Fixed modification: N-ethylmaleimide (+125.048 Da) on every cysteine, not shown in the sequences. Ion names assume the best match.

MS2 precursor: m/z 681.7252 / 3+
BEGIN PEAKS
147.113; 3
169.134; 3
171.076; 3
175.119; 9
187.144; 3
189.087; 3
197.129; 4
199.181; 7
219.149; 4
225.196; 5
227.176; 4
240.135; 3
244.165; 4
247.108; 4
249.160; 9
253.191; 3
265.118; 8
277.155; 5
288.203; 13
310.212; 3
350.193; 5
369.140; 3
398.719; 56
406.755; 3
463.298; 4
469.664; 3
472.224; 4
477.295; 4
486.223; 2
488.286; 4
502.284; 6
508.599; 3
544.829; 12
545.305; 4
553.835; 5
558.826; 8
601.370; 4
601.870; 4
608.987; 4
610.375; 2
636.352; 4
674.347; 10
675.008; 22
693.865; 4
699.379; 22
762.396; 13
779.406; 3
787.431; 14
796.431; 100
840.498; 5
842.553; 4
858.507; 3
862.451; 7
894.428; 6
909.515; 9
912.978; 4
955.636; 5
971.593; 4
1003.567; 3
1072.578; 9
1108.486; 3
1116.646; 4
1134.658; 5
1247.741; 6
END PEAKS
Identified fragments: y1 (175.12), y2 (288.20), y4 (488.29), y6 (699.38), y6^2+ (350.19), y7 (796.43), y7^2+ (398.72), y8 (909.52), y9 (1072.58), b7 (858.51), b8 (971.59), b9 (1134.66), b10 (1247.74), y7-NH3 (779.41), b7-H2O (840.50), b8-H2O^2+ (477.30), b9-H2O (1116.65), b9-H2O^2+ (558.83), a2 (265.12), int PV-CO (169.13), int PV (197.13), int LI-CO (199.18), int LI (227.18), int IY-CO (249.16), int IY (277.16), int PVL (310.21)
First choice: EYKKPVLIYLPPNAELR - confident
Modifications: none | Chemical formula: C97H155N23O25 | Calculated mass: 2042.1564 Da | Precursor mass error: -1.3 ppm | Explained intensity: 61% | Cleavages seen: 8 of 16 | Precursor neutral mass: 2042.154 Da | Order not shown by the fragments: E1-L7, P12-N13, A14-E15

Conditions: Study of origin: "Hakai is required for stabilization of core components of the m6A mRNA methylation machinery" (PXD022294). This one is from Drosophila melanogaster. Protein digestion was performed with trypsin. Data were collected with HCD fragmentation on Q Exactive Plus.